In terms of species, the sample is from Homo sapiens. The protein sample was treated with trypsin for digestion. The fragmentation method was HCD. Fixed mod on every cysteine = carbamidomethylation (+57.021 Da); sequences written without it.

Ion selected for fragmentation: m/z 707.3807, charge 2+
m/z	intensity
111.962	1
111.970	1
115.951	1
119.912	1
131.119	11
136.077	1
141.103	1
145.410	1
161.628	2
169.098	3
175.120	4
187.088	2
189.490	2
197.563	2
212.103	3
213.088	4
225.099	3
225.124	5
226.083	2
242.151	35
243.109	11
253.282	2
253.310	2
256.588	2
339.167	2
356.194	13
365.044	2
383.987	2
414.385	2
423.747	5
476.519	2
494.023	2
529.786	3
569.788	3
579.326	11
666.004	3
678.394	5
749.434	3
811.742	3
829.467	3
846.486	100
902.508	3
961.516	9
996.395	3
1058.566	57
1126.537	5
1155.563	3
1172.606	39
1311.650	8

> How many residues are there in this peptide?
Number of residues: 12.

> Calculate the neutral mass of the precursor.
M = (m/z − 1.00728) × 2 = 1412.747 Da.

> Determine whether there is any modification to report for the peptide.
The answer is no.

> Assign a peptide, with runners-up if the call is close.
IQNPDPAVYQLR - 99%

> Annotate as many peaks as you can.
175.120,y_1
579.326,y_4
678.394,y_5
749.434,y_6
846.486,y_7
423.747,y_7^2
961.516,y_8
1058.566,y_9
529.786,y_9^2
1172.606,y_10
242.151,b_2
356.194,b_3
829.467,y_7-NH3
225.124,b_2-NH3
339.167,b_3-NH3
141.103,int PA-CO
169.098,int PA
212.103,int NP
213.088,int PD
243.109,int QN
136.077,imm(Y)

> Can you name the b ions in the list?
b2 and b3.

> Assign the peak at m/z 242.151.
m/z 242.151 is due to b_2, that is, the first 2 residues (IQ), charge 1+.

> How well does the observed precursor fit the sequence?
Calculated m/z: 707.3779; error: +4.0 ppm.

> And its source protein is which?
T cell receptor alpha chain constant (TRAC, P01848), residues 1 to 12 (shared; other genes: 1).